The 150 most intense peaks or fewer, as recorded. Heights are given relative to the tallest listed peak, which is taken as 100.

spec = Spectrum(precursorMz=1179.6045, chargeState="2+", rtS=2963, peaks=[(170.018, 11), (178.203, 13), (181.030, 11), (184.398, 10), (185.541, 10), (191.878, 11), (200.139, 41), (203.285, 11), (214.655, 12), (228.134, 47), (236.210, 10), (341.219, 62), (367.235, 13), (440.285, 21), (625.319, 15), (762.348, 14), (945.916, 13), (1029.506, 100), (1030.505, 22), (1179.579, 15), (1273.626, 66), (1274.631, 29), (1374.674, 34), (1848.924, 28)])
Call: NIIVATGSEVTPFPGIEIDEEK (strong)
Modified residues: none
Calculated mass: 2357.2002 Da
Precursor error: -2.4 ppm
Explained intensity: 73%
Backbone bonds with an ion: 7 of 21
Species: Saccharomyces cerevisiae
Labelled peaks:
* 200.14 = a2
* 228.13 = b2
* 341.22 = b3
* 440.29 = b4
* 625.32 = int PGIEID
* 762.35 = y6
* 1029.51 = y9
* 1030.51 = y9 13C
* 1273.63 = y11
* 1274.63 = y11 13C
* 1374.67 = y12

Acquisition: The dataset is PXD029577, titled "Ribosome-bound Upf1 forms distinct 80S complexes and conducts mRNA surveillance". Taxonomy: Saccharomyces cerevisiae. RNase I-digested lysates; anti-FLAG immunopurification of ribosomes; sucrose cushion pelleting; short SDS-PAGE, in-gel trypsin digestion; nanoLC C18 reversed-phase, 60 min gradient; data-dependent HCD MS/MS on Orbitrap Fusion Lumos or Q Exactive. Conditions of this sample: method: Orbitrap Fusion Lumos, C-terminal FLAG tag dataset. Protein cleavage by trypsin.